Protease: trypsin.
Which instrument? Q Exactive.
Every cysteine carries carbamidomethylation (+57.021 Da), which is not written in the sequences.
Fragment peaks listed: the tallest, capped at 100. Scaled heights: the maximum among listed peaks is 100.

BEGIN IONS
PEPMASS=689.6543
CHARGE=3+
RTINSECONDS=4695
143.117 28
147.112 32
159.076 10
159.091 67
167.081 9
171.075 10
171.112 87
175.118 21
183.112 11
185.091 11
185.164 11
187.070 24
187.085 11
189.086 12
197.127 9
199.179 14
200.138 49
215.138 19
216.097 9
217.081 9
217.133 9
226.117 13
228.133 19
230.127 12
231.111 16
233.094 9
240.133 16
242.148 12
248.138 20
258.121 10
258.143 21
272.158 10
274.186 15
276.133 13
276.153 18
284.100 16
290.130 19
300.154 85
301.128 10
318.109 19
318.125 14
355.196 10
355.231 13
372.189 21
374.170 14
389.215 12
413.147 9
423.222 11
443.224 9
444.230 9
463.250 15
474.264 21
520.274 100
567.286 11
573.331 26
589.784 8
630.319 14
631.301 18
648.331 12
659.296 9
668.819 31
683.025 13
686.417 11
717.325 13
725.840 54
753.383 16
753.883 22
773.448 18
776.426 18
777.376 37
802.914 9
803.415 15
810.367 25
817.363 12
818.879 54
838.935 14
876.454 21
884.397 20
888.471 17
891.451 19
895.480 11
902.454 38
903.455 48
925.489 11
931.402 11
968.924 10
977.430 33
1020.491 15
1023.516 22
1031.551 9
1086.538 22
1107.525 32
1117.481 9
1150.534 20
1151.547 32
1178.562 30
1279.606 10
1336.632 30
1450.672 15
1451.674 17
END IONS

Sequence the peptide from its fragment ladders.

Neutral precursor mass: 2065.941 Da, from m/z 689.6543 at charge 3+.

y series | from C-terminus | start H2O + H+ (19.018):
y1 147.112: +128.094 = K
y2 276.153: +129.041 = E
y3 423.222: +147.069 = F
y4 520.274: +97.052 = P
y5 648.331: +128.057 = Q
y6 776.426: +128.095 = K
y7 891.451: +115.025 = D
y8 1020.491: +129.040 = E
y9 1107.525: +87.034 = S
y10 1178.562: +71.037 = A
y11 1279.606: +101.044 = T
y12 1336.632: +57.026 = G
y13 1450.672: +114.040 = N
The gap from the last y ion to the whole peptide (MH+) is 616.28, which corresponds to a gap, not read here

With a proton (1.007) as the starting point, the b ladder from the N-terminus reads:
b2 171.112: +170.105 = a gap, perhaps A + V, or G + L/I
b3 300.154: +129.042 = E

The complement of y 1450.672 lies 317.13 from b 300.154: a gap, perhaps M + W

So far the sequence reads <170.105>E<317.13>NGTASEDKQPFEK, with masses in place of the unread parts.

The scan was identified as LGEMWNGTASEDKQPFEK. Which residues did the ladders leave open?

- LG: calculated 170.106, observed 170.105
- MW: calculated 317.120, observed 317.13
The peptide's calculated mass is 2065.942 Da.

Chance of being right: 99%
Explained peaks: a2 = 143.117; y1 = 147.112; internal GT = 159.076; imm(W) = 159.091; b2 = 171.112; internal GE = 187.070; internal SE-CO = 189.086; internal SE = 217.081; internal QP = 226.117; y2-H2O = 258.143; a3 = 272.158; y2 = 276.153; internal MW-CO = 290.130; b3 = 300.154; internal WN = 301.128; internal GEM = 318.109; internal MW = 318.125; internal PFE = 374.170; y3 = 423.222; y4 = 520.274; y10^2 = 589.784; y5-H2O = 630.319; y5-NH3 = 631.301; y5 = 648.331; y12^2 = 668.819; y13-NH3^2 = 717.325; y13^2 = 725.840; y6 = 776.426; y14-NH3^2 = 810.367; y14^2 = 818.879; y15^2 = 884.397; y7 = 891.451; y17-NH3^2 = 968.924; y17^2 = 977.430; y8 = 1020.491; y9 = 1107.525; y10 = 1178.562; y11 = 1279.606; y12 = 1336.632; y13 = 1450.672; y13+i = 1451.674